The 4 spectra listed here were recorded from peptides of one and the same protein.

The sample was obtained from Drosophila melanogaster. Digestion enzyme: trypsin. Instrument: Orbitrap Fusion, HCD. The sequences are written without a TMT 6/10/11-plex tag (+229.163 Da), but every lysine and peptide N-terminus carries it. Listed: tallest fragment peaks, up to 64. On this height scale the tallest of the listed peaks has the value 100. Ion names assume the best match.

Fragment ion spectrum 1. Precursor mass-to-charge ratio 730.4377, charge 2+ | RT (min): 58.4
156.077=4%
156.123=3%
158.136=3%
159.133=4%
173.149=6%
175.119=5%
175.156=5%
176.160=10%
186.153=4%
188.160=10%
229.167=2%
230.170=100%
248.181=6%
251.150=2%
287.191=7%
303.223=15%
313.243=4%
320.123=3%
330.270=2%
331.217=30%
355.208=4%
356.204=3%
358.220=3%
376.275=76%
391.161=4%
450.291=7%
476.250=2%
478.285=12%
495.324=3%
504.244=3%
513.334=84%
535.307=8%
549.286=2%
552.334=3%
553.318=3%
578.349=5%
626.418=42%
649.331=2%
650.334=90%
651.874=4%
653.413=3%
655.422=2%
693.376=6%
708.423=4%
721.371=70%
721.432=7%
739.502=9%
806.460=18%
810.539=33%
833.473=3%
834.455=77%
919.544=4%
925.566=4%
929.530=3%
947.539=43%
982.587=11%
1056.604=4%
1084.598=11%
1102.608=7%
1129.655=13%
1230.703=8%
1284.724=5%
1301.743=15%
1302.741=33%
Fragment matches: 376.28 = y1, 513.33 = y2, 626.42 = y3, 739.50 = y4, 810.54 = y5, 925.57 = y6, 982.59 = y7, 1129.66 = y8, 331.22 = b1, 478.29 = b2, 535.31 = b3, 650.33 = b4, 721.37 = b5, 834.46 = b6, 947.54 = b7, 1084.60 = b8, 495.32 = y2-H2O, 929.53 = b7-H2O, 303.22 = a1, 450.29 = a2, 693.38 = a5, 806.46 = a6, 919.54 = a7, 1056.60 = a8, 721.43 = precursor-H2O(2+), 251.15 = internal-IH, 320.12 = internal-FGD, 391.16 = internal-FGDA, 230.17 = cleaved tag
Peptide matches:
1. TFGDAIIHK, 99%

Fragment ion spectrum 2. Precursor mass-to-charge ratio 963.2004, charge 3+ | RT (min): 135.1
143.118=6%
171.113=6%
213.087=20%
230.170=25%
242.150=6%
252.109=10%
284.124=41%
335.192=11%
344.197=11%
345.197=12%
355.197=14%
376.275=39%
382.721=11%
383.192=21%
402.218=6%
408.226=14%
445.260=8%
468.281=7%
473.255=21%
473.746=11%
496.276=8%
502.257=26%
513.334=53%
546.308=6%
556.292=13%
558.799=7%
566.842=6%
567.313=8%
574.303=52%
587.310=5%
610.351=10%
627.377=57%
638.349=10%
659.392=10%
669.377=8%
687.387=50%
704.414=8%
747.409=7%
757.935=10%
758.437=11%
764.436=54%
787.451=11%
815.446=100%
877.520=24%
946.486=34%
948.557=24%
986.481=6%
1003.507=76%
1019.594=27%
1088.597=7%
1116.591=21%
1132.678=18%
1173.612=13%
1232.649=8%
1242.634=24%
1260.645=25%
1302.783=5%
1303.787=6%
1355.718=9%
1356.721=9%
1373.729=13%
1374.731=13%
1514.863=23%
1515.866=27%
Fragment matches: 376.28 = y1, 513.33 = y2, 627.38 = y3, 764.44 = y4, 382.72 = y4(2+), 877.52 = y5, 948.56 = y6, 1019.59 = y7, 1132.68 = y8, 566.84 = y8(2+), 1302.78 = y10, 1514.86 = y12, 757.94 = y12(2+), 345.20 = b1, 402.22 = b2, 473.26 = b3, 574.30 = b4, 687.39 = b5, 815.45 = b6, 946.49 = b7, 1003.51 = b8, 1116.59 = b9, 1173.61 = b10, 1260.65 = b11, 1373.73 = b12, 610.35 = y3-NH3, 747.41 = y4-NH3, 556.29 = b4-H2O, 669.38 = b5-H2O, 986.48 = b8-NH3, 1242.63 = b11-H2O, 1355.72 = b12-H2O, 445.26 = a3, 546.31 = a4, 659.39 = a5, 787.45 = a6, 1088.60 = a9, 1232.65 = a11, 143.12 = internal-GI-CO, 171.11 = internal-GI, 213.09 = internal-PD, 242.15 = internal-LQ, 252.11 = internal-HN, 284.12 = internal-PDA, 355.20 = internal-GSIP, 383.19 = internal-PDAV, 496.28 = internal-PDAVL, 567.31 = internal-PDAVLA, 230.17 = cleaved tag, 758.44 = y12(2+) iso1, 1303.79 = y10 iso1, 1356.72 = b12-H2O iso1, 1374.73 = b12 iso1, 1515.87 = y12 iso1
Peptide matches:
1. DGATLQMGIGSIPDAVLAALHNHK, 99%

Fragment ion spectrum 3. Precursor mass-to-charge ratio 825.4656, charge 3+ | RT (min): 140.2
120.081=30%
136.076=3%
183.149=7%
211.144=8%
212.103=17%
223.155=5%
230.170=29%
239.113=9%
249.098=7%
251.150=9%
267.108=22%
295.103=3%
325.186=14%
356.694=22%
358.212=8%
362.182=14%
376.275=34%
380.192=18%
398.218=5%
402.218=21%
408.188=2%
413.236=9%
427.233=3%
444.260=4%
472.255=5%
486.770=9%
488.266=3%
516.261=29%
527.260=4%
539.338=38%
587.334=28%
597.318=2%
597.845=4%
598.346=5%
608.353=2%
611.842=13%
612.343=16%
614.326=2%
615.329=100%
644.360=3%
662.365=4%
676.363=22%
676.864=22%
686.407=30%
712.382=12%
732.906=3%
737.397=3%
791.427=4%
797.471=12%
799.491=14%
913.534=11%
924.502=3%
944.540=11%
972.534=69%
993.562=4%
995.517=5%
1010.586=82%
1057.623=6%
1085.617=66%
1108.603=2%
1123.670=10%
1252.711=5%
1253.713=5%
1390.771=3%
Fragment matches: 376.28 = y1, 539.34 = y2, 686.41 = y3, 799.49 = y4, 913.53 = y5, 1010.59 = y6, 1123.67 = y7, 1252.71 = y8, 402.22 = b2, 516.26 = b3, 615.33 = b4, 712.38 = b5, 972.53 = b7, 1085.62 = b8, 611.84 = b9(2+), 676.36 = b10(2+), 732.91 = b11(2+), 993.56 = y6-NH3, 597.32 = b4-H2O, 488.27 = a3, 587.33 = a4, 944.54 = a7, 1057.62 = a8, 183.15 = internal-PI-CO, 211.14 = internal-PI, 212.10 = internal-PN, 223.16 = internal-LH-CO, 239.11 = internal-HE-CO, 249.10 = internal-HE-H2O, 251.15 = internal-LH, 267.11 = internal-HE, 325.19 = internal-IPN, 358.21 = internal-PIF, 362.18 = internal-LHE-H2O, 380.19 = internal-LHE, 398.22 = internal-FLH, 472.26 = internal-PNLF, 527.26 = internal-FLHE, 608.35 = internal-PIFLH, 737.40 = internal-PIFLHE, 120.08 = Imm-F, 136.08 = Imm-Y, 230.17 = cleaved tag, 612.34 = b9(2+) iso1, 676.86 = b10(2+) iso1, 1253.71 = y8 iso1
Peptide matches:
1. GDNVPIFLHEIPNLFYK, 99%

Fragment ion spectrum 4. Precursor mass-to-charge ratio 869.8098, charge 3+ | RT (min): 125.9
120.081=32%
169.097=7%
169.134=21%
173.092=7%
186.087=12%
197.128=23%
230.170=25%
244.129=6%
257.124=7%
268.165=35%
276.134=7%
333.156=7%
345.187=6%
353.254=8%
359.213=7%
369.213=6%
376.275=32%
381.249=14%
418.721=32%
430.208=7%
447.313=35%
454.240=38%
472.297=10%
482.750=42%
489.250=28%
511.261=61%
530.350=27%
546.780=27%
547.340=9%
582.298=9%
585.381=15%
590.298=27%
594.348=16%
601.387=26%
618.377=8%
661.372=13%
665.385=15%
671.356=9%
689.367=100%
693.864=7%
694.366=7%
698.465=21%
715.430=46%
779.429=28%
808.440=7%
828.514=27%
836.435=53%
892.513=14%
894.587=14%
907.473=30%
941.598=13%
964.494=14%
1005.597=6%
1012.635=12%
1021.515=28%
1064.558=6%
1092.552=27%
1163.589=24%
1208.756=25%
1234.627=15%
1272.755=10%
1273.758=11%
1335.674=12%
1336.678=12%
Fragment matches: 376.28 = y1, 447.31 = y2, 594.35 = y3, 665.39 = y4, 779.43 = y5, 892.51 = y6, 1005.60 = y7, 1272.76 = y10, 489.25 = b3, 590.30 = b4, 689.37 = b5, 836.44 = b6, 907.47 = b7, 964.49 = b8, 1021.52 = b9, 1092.55 = b10, 1163.59 = b11, 1234.63 = b12, 1335.67 = b13, 530.35 = y3-CH4SO, 601.39 = y4-CH4SO, 715.43 = y5-CH4SO, 828.51 = y6-CH4SO, 941.60 = y7-CH4SO, 1012.64 = y8-CH4SO, 1208.76 = y10-CH4SO, 671.36 = b5-H2O, 661.37 = a5, 808.44 = a6, 1064.56 = a10, 169.13 = internal-PV-CO, 173.09 = internal-AT, 186.09 = internal-NA, 197.13 = internal-PV, 244.13 = internal-AAT, 257.12 = internal-AGGA, 268.17 = internal-PVA, 276.13 = internal-FAG, 333.16 = internal-FAGG, 369.21 = internal-ATPV, 381.25 = internal-PVAL, 120.08 = Imm-F, 230.17 = cleaved tag, 1273.76 = y10 iso1, 1336.68 = b13 iso1
Peptide matches:
1. SGDTVFAGGAAATPVALLNAM[Oxidation]AK, 99%
Probable second peptide in the scan: EIILPVPAFNVINGGSHAGNK, charge 3, m/z 869.17; its peaks: 472.30 = b2, 547.34 = y3, 585.38 = b3, 618.38 = y4, 698.47 = b4, 894.59 = b6

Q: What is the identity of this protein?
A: GM14349p (anon-WO0153538.36, Q9VAC1).

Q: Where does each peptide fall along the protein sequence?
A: SGDTVFAGGAAATPVALLNAMAK (60-82), GDNVPIFLHEIPNLFYK (134-150), TFGDAIIHK (201-209), DGATLQMGIGSIPDAVLAALHNHK (248-271).

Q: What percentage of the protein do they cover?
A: covered=73; length=477 residues; coverage=15%